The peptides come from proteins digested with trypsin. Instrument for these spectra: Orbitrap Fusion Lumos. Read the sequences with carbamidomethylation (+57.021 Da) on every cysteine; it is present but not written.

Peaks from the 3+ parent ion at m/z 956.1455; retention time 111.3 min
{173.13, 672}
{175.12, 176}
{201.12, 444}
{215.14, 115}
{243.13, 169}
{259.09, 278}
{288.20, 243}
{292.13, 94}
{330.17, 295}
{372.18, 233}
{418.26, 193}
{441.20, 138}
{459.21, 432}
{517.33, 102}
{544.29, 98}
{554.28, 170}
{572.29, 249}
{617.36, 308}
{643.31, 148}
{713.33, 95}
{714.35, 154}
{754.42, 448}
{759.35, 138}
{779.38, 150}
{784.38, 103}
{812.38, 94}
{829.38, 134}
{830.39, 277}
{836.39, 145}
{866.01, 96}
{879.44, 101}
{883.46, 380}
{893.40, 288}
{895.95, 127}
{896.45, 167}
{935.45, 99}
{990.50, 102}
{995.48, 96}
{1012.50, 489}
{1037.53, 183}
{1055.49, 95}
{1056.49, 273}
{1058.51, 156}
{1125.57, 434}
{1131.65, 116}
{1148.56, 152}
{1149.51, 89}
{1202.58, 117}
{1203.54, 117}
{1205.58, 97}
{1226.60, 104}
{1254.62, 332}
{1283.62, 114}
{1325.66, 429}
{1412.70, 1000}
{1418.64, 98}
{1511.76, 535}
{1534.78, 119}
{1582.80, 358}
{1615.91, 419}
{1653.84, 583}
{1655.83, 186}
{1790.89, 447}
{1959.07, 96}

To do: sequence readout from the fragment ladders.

Given a precursor m/z of 956.1455 and a charge of 3+, the neutral mass equals 2865.415 Da.

From the C-terminus, the y series, with water plus one proton (19.018) as its origin:
y1 175.12: +156.10 = R
y2 288.20: +113.08 = L/I
y? 617.36: +329.16 = an open gap
y? 754.42: +137.06 = H
y? 883.46: +129.04 = E
y? 1012.50: +129.04 = E
y? 1125.57: +113.07 = L/I
y? 1254.62: +129.05 = E
y? 1325.66: +71.04 = A
y? 1412.70: +87.04 = S
y? 1511.76: +99.06 = V
y? 1582.80: +71.04 = A
y? 1653.84: +71.04 = A
y? 1790.89: +137.05 = H
End of the y ladder to MH+: 1075.53 = an open gap

b series, N-terminal residue first, counted from a proton (1.007):
b2 201.12: +200.11 = maybe L/I + S, or T + V; order not shown
b3 330.17: +129.05 = E
b4 459.21: +129.04 = E
b5 572.29: +113.08 = L/I

Joining the ladders at b 572.29 and y 1790.89: 504.25 = an open gap

So far the sequence reads (200.11 Da)EEL(504.25 Da)HAAVSAELEEH(329.16 Da)LR, with masses in place of the unread parts. L is written for L/I.

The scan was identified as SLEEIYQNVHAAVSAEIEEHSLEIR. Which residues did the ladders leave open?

- SL: calculated 200.116, observed 200.11
- YQNV: calculated 504.233, observed 504.25
- SLE: calculated 329.159, observed 329.16
The peptide's calculated mass is 2865.414 Da.

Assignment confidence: confident, 99%
Fragment assignments:
m/z 175.12: y1
m/z 288.20: y2
m/z 617.36: y5
m/z 754.42: y6
m/z 883.46: y7
m/z 1012.50: y8
m/z 1125.57: y9
m/z 1254.62: y10
m/z 1325.66: y11
m/z 1412.70: y12
m/z 1511.76: y13
m/z 1582.80: y14
m/z 1653.84: y15
m/z 1790.89: y16
m/z 895.95: y16²⁺
m/z 201.12: b2
m/z 330.17: b3
m/z 459.21: b4
m/z 572.29: b5
m/z 995.48: y8-NH3
m/z 441.20: b4-H2O
m/z 554.28: b5-H2O
m/z 1058.51: b9-H2O
m/z 173.13: a2
m/z 544.29: a5
m/z 215.14: int(LE-CO)
m/z 243.13: int(LE)
m/z 259.09: int(EE)
m/z 292.13: int(YQ)
m/z 372.18: int(LEE)
m/z 896.45: y16²⁺ iso1